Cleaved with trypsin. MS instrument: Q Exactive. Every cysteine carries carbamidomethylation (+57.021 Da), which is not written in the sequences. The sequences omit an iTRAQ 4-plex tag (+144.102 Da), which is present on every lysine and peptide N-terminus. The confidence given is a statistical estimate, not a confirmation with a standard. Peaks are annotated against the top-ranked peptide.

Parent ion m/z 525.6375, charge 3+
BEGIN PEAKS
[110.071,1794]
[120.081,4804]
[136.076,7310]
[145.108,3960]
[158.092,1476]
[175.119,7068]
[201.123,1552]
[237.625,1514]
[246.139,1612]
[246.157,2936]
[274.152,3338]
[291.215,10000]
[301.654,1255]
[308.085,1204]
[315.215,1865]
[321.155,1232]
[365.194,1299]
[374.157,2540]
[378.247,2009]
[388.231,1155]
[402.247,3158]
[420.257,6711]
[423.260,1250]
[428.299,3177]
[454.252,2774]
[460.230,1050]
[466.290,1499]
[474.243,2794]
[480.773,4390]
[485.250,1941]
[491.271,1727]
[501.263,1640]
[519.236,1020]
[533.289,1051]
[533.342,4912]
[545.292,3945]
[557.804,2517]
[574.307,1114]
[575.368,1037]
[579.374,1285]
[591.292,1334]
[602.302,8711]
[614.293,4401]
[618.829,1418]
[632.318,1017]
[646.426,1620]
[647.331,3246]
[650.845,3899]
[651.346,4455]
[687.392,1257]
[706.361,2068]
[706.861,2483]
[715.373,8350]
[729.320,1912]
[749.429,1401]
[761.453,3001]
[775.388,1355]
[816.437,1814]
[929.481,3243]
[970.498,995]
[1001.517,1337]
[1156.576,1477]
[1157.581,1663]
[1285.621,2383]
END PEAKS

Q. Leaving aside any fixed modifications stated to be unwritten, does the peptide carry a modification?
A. Nope.

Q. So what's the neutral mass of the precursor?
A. By the relation M = (m/z − 1.00728) × 3, M is 1573.891 Da.

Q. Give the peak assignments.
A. 291.215: y1+, 420.257: y2+, 533.342: y3+, 646.426: y4+, 761.453: y5+, 474.243: b3+, 602.302: b4+, 929.481: b7+, 402.247: y2-H2O+, 574.307: a4+, 145.108: tag ion

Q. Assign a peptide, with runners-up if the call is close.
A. SNQQLVDIIEK (0.99)

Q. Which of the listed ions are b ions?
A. b3, b4 and b7.